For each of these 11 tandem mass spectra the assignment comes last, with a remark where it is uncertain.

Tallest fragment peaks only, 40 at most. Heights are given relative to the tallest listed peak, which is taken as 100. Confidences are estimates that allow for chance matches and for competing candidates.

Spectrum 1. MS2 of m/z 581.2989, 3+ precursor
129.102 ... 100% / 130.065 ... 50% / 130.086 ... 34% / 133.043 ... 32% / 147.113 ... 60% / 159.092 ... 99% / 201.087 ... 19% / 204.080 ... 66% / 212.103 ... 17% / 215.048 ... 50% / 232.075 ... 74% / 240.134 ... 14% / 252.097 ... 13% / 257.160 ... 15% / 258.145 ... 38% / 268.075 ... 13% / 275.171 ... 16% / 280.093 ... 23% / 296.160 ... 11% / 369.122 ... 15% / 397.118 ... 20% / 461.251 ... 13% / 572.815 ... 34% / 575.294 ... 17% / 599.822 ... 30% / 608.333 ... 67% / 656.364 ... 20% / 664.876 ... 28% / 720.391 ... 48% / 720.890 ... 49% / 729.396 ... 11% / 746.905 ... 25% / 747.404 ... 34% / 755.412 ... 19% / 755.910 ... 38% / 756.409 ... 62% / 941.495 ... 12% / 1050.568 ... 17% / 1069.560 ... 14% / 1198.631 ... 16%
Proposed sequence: AC(+57.02)AE(-18.01)IAAQRTINWQK
Estimated confidence: strong
Fragment annotation:
y1-H2O: 129.102
y1-NH3: 130.086
imm. C(cam): 133.043
y1: 147.113
imm. W: 159.092
a2: 204.080
b2: 232.075
y2-H2O: 257.160
y2-NH3: 258.145
y2: 275.171
internal AE(-18.01)I: 296.160
y3: 461.251
y9(2+): 572.815
y4: 575.294
y10-NH3(2+): 599.822
y10(2+): 608.333
y11-NH3(2+): 656.364
y11(2+): 664.876
y12(2+): 720.391
y12(2+) isotope: 720.890
y13-H2O(2+): 746.905
y13-H2O(2+) isotope: 747.404
y13(2+): 755.910
y13(2+) isotope: 756.409
y10-NH3: 1198.631

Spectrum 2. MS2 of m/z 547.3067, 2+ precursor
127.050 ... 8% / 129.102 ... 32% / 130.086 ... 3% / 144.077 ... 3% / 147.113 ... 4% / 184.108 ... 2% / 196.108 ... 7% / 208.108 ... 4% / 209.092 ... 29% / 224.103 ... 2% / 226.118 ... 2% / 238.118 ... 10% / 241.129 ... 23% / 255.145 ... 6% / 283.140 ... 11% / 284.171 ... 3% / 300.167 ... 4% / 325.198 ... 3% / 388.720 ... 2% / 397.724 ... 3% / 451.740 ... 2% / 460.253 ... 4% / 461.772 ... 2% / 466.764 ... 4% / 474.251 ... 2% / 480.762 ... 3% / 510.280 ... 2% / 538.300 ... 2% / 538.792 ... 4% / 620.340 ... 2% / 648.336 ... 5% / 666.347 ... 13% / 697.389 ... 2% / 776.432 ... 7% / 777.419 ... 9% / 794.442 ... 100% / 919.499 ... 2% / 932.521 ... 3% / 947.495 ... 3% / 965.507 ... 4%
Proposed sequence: (+57.02)-NKPARWHK
Estimated confidence: strong
Fragment annotation:
y1-H2O: 129.102
y1-NH3: 130.086
a1: 144.077
y1: 147.113
b4-NH3(2+): 226.118
b2-NH3: 283.140
y2: 284.171
b2: 300.167
internal PAR: 325.198
y6(2+): 397.724
y7(2+): 461.772
b7(2+): 474.251
p-H2O(2+): 538.300
p-NH3(2+): 538.792
internal PARWH: 648.336
y5: 697.389
y6-NH3: 777.419
y6: 794.442
a7: 919.499
b7: 947.495

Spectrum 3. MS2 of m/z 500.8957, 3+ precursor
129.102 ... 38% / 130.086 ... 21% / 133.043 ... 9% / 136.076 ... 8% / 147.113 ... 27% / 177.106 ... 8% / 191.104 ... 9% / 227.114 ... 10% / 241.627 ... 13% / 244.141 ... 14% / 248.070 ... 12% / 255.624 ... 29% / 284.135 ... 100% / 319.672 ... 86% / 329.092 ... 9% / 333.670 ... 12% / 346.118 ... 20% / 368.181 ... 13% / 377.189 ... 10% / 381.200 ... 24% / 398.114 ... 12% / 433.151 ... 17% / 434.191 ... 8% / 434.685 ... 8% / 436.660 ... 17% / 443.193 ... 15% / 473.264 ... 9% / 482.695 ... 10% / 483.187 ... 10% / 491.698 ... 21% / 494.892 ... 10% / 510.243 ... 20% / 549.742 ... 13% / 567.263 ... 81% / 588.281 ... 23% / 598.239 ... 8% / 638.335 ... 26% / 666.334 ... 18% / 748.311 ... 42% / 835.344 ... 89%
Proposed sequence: SRHEGVSC(+57.02)D(-18.01)AC(+57.02)LK
Estimated confidence: moderate
Fragment annotation:
y1-H2O: 129.102
y1-NH3: 130.086
imm. C(cam): 133.043
y1: 147.113
b3(2+): 191.104
b2-NH3: 227.114
b2: 244.141
internal SC(+57.02): 248.070
b4(2+): 255.624
b5(2+): 284.135
internal C(+57.02)D(-18.01)A: 329.092
b6(2+): 333.670
b7-H2O(2+): 368.181
b7(2+): 377.189
b3: 381.200
p-H2O(3+): 494.892
b4: 510.243
b5: 567.263
y5: 588.281
a6: 638.335
b6: 666.334
y6: 748.311
y7: 835.344

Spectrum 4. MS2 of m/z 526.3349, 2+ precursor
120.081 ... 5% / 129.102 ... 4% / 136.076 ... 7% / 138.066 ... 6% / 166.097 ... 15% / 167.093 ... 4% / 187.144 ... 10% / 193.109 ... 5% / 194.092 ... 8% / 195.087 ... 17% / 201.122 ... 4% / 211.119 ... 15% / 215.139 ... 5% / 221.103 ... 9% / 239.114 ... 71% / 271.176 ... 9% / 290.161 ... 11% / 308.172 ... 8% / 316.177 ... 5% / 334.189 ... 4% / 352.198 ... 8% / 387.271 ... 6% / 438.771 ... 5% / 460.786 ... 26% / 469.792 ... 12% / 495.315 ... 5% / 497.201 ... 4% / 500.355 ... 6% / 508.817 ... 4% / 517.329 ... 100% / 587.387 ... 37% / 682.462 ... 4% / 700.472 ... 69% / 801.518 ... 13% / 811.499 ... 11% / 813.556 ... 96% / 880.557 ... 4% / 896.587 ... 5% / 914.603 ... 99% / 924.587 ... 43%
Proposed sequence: HTLLSLVRL
Estimated confidence: very strong
Fragment annotation:
internal TL-CO: 187.144
internal LS: 201.122
a2: 211.119
internal TL: 215.139
b2-H2O: 221.103
b2: 239.114
y2-NH3: 271.176
b3-H2O: 334.189
b3: 352.198
y3: 387.271
b8(2+): 460.786
y4: 500.355
p-H2O(2+): 517.329
y5: 587.387
y6-H2O: 682.462
y6: 700.472
y7: 813.556
y8-H2O: 896.587
y8: 914.603

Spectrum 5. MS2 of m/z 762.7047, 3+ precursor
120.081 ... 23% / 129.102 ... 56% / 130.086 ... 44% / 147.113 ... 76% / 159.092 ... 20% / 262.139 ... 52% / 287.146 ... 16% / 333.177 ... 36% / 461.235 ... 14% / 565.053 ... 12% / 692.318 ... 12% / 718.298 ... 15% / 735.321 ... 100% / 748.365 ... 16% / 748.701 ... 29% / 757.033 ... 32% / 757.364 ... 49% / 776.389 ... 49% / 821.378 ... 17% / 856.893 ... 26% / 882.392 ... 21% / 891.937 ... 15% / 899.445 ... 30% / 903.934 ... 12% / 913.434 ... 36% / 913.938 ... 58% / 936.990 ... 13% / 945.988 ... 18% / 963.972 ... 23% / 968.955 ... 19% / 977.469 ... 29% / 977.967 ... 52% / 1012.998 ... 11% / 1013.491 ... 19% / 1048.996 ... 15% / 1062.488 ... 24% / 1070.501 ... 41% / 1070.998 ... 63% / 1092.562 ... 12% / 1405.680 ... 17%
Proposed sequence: (+43.01)-SRWFDFPFTREEALQADK
Estimated confidence: moderate
Fragment annotation:
imm. F: 120.081
y1-H2O: 129.102
y1-NH3: 130.086
y1: 147.113
imm. W: 159.092
y2: 262.139
b2: 287.146
y3: 333.177
y4: 461.235
b5-NH3: 718.298
b5: 735.321
p-NH3(3+): 757.033
y7-NH3: 757.364
y13(2+): 776.389
b12(2+): 821.378
b13(2+): 856.893
b6: 882.392
b14(2+): 913.434
b14(2+) isotope: 913.938
b15-NH3(2+): 968.955
b15(2+): 977.469
b15(2+) isotope: 977.967
b16(2+): 1012.998
b16(2+) isotope: 1013.491
b17(2+): 1070.501
b17(2+) isotope: 1070.998

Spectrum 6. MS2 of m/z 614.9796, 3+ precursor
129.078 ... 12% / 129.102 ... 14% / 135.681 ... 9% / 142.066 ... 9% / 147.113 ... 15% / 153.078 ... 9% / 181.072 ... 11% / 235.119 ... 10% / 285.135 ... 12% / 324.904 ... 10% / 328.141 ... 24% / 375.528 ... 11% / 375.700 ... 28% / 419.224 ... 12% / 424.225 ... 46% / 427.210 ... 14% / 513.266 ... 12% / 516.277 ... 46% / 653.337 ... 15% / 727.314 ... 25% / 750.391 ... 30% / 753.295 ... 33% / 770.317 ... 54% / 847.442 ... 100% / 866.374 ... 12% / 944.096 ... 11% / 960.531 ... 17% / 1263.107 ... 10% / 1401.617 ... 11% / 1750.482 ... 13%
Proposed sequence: (+43.01)-HFVDNNILPPHPSNAK
Estimated confidence: strong
Fragment annotation:
y1-H2O: 129.102
y1: 147.113
a1: 153.078
b1: 181.072
internal PH: 235.119
b2: 328.141
y7(2+): 375.700
y4: 419.224
y8(2+): 424.225
b3: 427.210
y5: 516.277
y6: 653.337
y7: 750.391
b6-NH3: 753.295
b6: 770.317
y8: 847.442
b7-NH3: 866.374
y9: 960.531

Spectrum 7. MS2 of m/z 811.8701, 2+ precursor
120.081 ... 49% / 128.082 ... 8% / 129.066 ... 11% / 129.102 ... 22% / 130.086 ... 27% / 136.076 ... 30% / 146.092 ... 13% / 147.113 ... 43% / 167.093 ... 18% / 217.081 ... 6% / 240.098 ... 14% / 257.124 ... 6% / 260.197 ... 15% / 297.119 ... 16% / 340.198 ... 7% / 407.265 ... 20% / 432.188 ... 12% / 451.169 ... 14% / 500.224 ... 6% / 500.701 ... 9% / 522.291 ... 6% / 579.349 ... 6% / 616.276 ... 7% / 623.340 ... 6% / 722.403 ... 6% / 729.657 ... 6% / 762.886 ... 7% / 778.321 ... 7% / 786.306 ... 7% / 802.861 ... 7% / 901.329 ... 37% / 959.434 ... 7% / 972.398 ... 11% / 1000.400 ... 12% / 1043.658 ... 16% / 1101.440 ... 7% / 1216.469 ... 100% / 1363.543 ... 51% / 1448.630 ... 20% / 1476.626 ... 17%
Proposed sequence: C(+57.02)PTC(+57.02)RQ(-17.03)DVTDFIK
Estimated confidence: moderate
Fragment annotation:
imm. F: 120.081
y1-H2O: 129.102
y1-NH3: 130.086
y1: 147.113
internal TD: 217.081
y2: 260.197
y3: 407.265
b7(2+): 451.169
b8(2+): 500.701
y4: 522.291
y5: 623.340
y6: 722.403
b6: 786.306
p-H2O(2+): 802.861
b7: 901.329
a8: 972.398
b8: 1000.400
b9: 1101.440
b10: 1216.469
b11: 1363.543
a12: 1448.630
b12: 1476.626

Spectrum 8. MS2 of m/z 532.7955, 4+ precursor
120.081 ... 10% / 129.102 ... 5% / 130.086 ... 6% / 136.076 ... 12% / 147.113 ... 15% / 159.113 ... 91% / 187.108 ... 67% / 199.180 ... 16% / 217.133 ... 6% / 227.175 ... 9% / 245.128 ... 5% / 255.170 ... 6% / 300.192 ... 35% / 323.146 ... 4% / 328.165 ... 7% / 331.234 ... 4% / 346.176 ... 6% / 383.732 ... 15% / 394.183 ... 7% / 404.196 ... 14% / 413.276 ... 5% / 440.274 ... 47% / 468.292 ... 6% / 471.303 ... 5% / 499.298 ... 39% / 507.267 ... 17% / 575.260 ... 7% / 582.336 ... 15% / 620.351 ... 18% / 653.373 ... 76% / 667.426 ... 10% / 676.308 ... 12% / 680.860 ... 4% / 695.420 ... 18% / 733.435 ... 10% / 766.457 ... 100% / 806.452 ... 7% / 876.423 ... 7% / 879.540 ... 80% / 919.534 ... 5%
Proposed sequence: RLASAPVPFTVLSLTGNPC(+57.02)K
Estimated confidence: strong
Fragment annotation:
imm. F: 120.081
y1-H2O: 129.102
y1-NH3: 130.086
y1: 147.113
y3: 404.196
a5: 471.303
b5: 499.298
y5: 575.260
a7: 667.426
y6: 676.308
b7: 695.420
y8: 876.423

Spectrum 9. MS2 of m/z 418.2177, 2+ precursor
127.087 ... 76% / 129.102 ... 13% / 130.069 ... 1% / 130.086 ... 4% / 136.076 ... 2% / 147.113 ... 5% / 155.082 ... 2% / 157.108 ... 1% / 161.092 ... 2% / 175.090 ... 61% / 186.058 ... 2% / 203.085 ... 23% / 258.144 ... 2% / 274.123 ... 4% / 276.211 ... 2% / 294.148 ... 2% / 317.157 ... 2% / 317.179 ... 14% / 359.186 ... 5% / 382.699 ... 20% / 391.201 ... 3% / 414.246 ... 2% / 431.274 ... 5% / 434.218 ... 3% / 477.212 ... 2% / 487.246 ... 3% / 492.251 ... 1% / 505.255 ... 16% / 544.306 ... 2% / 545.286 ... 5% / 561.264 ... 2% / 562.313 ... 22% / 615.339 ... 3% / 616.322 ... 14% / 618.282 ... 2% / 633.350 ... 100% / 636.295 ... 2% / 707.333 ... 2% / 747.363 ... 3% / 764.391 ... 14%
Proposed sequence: AMAMRQK
Estimated confidence: very strong
Fragment annotation:
y1-H2O: 129.102
y1-NH3: 130.086
y1: 147.113
a2: 175.090
b2: 203.085
y2-NH3: 258.144
b3: 274.123
y5(2+): 317.179
internal AMR: 359.186
y6(2+): 382.699
y3-NH3: 414.246
y3: 431.274
internal AMRQ: 487.246
y4-H2O: 544.306
y4-NH3: 545.286
b5: 561.264
y4: 562.313
y5-NH3: 616.322
y5: 633.350
y6-NH3: 747.363
y6: 764.391

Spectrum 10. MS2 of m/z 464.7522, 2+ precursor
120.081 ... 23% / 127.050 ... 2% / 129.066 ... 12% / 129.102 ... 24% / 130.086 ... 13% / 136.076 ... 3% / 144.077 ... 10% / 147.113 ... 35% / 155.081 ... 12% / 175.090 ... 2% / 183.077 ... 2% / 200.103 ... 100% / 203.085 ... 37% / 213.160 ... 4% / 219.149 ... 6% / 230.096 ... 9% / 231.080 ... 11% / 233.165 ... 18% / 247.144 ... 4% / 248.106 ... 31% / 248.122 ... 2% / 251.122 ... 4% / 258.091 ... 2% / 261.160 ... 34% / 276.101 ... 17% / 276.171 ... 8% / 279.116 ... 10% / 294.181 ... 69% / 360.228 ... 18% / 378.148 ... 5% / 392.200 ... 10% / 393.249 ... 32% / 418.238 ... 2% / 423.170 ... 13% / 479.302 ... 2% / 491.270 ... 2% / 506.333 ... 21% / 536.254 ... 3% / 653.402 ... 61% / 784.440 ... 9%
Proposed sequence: (+57.02)-SMFIVFK
Estimated confidence: strong
Fragment annotation:
imm. F: 120.081
y1-H2O: 129.102
y1-NH3: 130.086
y1: 147.113
internal IV: 213.160
internal VF-CO: 219.149
internal FI-CO: 233.165
internal VF: 247.144
a2: 248.106
internal MF-CO: 251.122
b2-H2O: 258.091
internal FI: 261.160
b2: 276.101
y2-H2O: 276.171
internal MF: 279.116
y2: 294.181
internal FIV: 360.228
internal MFI: 392.200
y3: 393.249
b3: 423.170
internal MFIV: 491.270
y4: 506.333
b4: 536.254
y5: 653.402
y6: 784.440

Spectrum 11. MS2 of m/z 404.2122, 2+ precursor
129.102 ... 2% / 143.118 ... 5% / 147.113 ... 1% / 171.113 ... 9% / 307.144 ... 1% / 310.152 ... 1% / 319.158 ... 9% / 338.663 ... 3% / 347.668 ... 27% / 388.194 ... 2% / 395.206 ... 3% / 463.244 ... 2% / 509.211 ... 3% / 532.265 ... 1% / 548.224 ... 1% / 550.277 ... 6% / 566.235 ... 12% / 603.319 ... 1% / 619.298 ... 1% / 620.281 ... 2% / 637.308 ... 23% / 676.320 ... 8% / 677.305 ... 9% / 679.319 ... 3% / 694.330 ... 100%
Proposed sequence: IGSSRC(+57.02)K
Estimated confidence: very strong
Fragment annotation:
y1-H2O: 129.102
a2: 143.118
y1: 147.113
b2: 171.113
y2: 307.144
y5-H2O(2+): 310.152
y5(2+): 319.158
y6-H2O(2+): 338.663
y6(2+): 347.668
internal GSSR: 388.194
p-H2O(2+): 395.206
y3: 463.244
y4-H2O: 532.265
y4: 550.277
y5-H2O: 619.298
y5-NH3: 620.281
y5: 637.308
y6-H2O: 676.320
y6-NH3: 677.305
y6: 694.330

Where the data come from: Digestion was done with trypsin. Note that the data were acquired on Orbitrap Exploris 480 with HCD fragmentation.